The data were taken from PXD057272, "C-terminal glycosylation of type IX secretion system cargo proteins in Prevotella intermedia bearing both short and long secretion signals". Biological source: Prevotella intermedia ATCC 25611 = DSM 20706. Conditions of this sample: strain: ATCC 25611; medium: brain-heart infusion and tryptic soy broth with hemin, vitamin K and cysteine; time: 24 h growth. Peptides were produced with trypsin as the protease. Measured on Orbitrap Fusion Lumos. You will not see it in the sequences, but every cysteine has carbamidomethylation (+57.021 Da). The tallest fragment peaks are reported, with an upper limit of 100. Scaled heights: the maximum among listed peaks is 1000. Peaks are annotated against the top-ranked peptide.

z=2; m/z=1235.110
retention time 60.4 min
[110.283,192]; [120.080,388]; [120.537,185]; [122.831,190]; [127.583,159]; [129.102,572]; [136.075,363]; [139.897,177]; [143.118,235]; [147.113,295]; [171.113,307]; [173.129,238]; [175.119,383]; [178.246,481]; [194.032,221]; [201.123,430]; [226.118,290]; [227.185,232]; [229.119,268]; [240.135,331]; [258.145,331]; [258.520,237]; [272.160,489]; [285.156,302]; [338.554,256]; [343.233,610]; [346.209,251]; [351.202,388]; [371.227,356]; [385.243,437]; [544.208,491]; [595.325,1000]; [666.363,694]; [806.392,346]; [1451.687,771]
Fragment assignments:
m/z 147.113: y1
m/z 351.202: y3
m/z 595.325: y5
m/z 666.363: y6
m/z 1451.687: y13
m/z 201.123: b2
m/z 258.145: b3
m/z 371.227: b4
m/z 129.102: y1-H2O
m/z 240.135: b3-H2O
m/z 173.129: a2
m/z 343.233: a4
m/z 143.118: int. GI-CO
m/z 171.113: int. GI
m/z 272.160: int. TGI
m/z 385.243: int. TGII
m/z 544.208: int. PDEMA
m/z 120.080: imm. F
m/z 136.075: imm. Y
ID: VTGIIEEYLPDEMAIEAPFFGK
Confidence in the match: high, 90%
Mods: none
Elemental formula: C115H173N23O35S
Cleavages seen: 8 of 21
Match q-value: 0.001
Species: Prevotella intermedia